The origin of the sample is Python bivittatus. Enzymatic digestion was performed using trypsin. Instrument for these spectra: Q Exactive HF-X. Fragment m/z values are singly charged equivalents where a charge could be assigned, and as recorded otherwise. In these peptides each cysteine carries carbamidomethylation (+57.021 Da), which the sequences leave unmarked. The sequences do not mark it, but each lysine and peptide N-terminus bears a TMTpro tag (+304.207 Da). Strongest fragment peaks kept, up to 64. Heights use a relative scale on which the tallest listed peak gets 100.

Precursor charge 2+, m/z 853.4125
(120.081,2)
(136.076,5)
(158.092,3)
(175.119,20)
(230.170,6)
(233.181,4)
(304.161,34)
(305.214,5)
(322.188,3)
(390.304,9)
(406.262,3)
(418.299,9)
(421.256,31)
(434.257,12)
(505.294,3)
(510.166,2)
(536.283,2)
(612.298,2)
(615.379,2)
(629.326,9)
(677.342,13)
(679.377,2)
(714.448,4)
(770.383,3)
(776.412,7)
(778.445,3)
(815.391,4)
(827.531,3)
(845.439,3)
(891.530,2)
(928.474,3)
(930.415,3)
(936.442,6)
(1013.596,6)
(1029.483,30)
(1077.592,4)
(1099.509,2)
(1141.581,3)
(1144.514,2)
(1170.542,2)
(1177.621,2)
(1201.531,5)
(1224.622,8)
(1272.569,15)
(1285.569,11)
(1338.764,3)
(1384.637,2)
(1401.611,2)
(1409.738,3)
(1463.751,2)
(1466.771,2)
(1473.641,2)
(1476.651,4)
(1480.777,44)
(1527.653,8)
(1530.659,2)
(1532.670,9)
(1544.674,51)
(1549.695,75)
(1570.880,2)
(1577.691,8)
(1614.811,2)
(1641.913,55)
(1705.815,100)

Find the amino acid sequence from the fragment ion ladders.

For precursor m/z 853.4125 and charge 2+: neutral mass 1704.810 Da.

The y ions, taken from the C-terminus, build up from water plus a proton (19.018):
y1 175.119: +156.101 = R
y2 322.188: +147.069 = F
y3 421.256: +99.068 = V
y4 536.283: +115.027 = D
y6 770.383: +234.100 = a gap that could be A + Y, or F + S, or H + P
y7 930.415: +160.032 = C(+57.02)
y8 1029.483: +99.068 = V
y9 1144.514: +115.031 = D
y10 1201.531: +57.017 = G
y11 1272.569: +71.038 = A
Beyond the last y ion, up to the whole peptide (MH+): 433.25 = E with the terminal +304.21

b ions, from the N-terminus, starting at a proton (1.007):
b1 434.257: +433.250 = E with the terminal +304.21
b2 505.294: +71.037 = A
b4 677.342: +172.048 = a gap that could be D + G
b5 776.412: +99.070 = V
b6 936.442: +160.030 = C(+57.02)
b7 1099.509: +163.067 = Y
b8 1170.542: +71.033 = A
b9 1285.569: +115.027 = D
b10 1384.637: +99.068 = V
From the final b ion to the full peptide (MH+, water subtracted): 303.17 = a gap that could be F + R

The matched sequence, EAGDVCYADVFR, has a theoretical mass of 1704.810 Da.

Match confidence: almost certain
Assignments:
1705.815,parent
421.256,y3
1029.483,y8
175.119,y1
1272.569,y11
677.342,b4
434.257,b1
1285.569,b9
776.412,b5
936.442,b6
136.076,Imm-Y
1201.531,y10
305.214,tag ion
930.415,y7
406.262,a1
505.294,b2
322.188,y2
770.383,y6
158.092,y1-NH3
1170.542,b8
536.283,y4
1144.514,y9
1384.637,b10
510.166,internal CYAD
1099.509,b7
120.081,Imm-F